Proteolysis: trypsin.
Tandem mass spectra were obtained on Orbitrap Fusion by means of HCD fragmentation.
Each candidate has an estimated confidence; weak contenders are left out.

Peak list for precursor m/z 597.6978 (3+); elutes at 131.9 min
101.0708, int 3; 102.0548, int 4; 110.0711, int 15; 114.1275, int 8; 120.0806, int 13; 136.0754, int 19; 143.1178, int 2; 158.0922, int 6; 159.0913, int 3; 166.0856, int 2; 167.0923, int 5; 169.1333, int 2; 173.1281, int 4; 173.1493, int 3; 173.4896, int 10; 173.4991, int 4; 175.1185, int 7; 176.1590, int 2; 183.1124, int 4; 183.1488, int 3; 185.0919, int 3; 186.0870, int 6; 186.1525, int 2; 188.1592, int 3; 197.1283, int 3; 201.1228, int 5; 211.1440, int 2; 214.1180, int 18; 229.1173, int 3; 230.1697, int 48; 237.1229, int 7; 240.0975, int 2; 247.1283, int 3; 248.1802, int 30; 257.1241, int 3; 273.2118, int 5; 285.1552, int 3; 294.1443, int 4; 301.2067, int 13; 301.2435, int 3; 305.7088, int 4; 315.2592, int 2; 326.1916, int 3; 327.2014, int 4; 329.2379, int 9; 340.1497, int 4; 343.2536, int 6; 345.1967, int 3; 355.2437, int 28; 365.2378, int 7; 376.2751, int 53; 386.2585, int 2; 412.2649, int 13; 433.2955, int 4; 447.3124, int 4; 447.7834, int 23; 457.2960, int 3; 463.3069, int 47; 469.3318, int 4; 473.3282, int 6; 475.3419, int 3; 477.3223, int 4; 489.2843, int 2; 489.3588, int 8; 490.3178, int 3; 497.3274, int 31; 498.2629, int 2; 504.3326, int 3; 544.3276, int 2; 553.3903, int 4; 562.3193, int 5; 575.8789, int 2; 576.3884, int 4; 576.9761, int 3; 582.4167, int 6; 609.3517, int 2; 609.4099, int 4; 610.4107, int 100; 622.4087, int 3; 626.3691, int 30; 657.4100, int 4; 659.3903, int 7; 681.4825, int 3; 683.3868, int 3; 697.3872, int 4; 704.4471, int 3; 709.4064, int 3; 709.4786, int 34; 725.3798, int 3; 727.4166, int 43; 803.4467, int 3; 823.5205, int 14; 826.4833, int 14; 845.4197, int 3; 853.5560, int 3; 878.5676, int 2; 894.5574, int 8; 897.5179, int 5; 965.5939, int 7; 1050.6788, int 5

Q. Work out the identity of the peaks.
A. y1 (376.2751), y2 (463.3069), y3 (626.3691), y4 (727.4166), y5 (826.4833), y6 (897.5179), b1 (301.2067), b3 (497.3274), b4 (610.4107), b5 (709.4786), b6 (823.5205), b7 (894.5574), b8 (965.5939), y4-H2O (709.4064), a1 (273.2118), a3 (469.3318), a4 (582.4167), a5 (681.4825), internal-NA-CO (158.0922), internal-PV-CO (169.1333), internal-VT-CO (173.1281), internal-VT-H2O (183.1124), internal-NA (186.0870), internal-PV (197.1283), internal-VT (201.1228), internal-VN (214.1180), internal-NAA (257.1241), internal-VNA (285.1552), internal-LVN (327.2014), imm Y (136.0754), tag ion (230.1697)

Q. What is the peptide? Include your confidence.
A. (tmt)-APVLVNAAVTYSK(tmt) 0.99

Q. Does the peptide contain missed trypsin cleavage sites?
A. No missed cleavages.